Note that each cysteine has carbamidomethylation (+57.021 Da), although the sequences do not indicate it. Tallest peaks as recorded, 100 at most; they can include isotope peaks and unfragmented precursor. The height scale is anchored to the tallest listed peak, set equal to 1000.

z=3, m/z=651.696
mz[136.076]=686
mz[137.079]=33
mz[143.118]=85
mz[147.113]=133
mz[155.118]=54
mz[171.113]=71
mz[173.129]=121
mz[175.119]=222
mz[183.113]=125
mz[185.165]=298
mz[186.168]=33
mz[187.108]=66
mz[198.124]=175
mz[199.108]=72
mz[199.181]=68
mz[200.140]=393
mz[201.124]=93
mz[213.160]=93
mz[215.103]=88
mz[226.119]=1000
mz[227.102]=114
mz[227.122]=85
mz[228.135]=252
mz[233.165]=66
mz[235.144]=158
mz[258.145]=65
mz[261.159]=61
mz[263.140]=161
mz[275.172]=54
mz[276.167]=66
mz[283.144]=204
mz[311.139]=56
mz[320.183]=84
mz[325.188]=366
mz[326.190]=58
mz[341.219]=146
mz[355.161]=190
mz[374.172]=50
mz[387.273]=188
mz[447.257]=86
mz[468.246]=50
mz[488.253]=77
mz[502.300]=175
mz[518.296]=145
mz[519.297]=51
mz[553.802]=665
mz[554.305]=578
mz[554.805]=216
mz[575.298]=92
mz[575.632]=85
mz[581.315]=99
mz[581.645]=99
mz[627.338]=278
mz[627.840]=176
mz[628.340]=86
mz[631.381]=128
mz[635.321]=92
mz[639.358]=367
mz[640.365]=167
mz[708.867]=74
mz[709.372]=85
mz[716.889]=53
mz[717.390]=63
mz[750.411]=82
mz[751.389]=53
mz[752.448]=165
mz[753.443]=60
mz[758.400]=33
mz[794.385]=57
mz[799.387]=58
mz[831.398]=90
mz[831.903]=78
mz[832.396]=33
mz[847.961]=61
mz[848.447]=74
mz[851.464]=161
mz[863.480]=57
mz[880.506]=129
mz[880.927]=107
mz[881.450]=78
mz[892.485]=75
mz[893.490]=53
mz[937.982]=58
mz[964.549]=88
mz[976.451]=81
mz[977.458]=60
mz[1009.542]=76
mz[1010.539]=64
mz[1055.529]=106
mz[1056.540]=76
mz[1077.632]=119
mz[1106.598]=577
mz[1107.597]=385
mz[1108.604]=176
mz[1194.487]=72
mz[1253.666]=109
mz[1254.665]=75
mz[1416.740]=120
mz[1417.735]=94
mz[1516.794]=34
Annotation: 136.076: imm Y; 137.079: imm Y isotope; 175.119: y1; 185.165: a2; 186.168: a2 isotope; 213.160: b2; 320.183: y5^2+; 325.188: internal-VPQ; 326.190: internal-VPQ isotope; 355.161: internal-PEQ; 374.172: internal-FPE; 387.273: y3; 468.246: internal-PEQI; 488.253: internal-PQVY; 502.300: y4; 553.802: y9^2+; 554.305: y9^2+ isotope; 554.805: y9^2+ 2nd isotope; 627.338: y10^2+; 627.840: y10^2+ isotope; 628.340: y10^2+ 2nd isotope; 635.321: internal-PQVYF; 639.358: y5; 640.365: y5 isotope; 708.867: y11^2+; 709.372: y11^2+ isotope; 717.390: b12-H2O^2+; 752.448: y6; 758.400: y12^2+; 863.480: y7-NH3; 880.506: y7; 1009.542: y8; 1010.539: y8 isotope; 1106.598: y9; 1107.597: y9 isotope; 1108.604: y9 2nd isotope; 1253.666: y10; 1254.665: y10 isotope; 1416.740: y11; 1417.735: y11 isotope
Putative IDs:
1) LVPQVYFPEQIHDVIR - very strong
PTMs: none | Elemental formula: C92H141N23O24 | Theoretical neutral mass: 1952.0520 Da | Backbone bonds with an ion: 12 of 15 | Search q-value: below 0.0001 | Taxon: Mus musculus | Neutral mass: 1952.066 Da | Order not shown by the fragments: L1-V2, P3-Q4, V14-I15

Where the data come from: The sample was prepared from Mus musculus. Recorded for this sample: strain: GAN-KP gastric cancer cells; material: extracellular vesicles from conditioned medium. Digestion was done with trypsin. Instrument of acquisition: Q Exactive.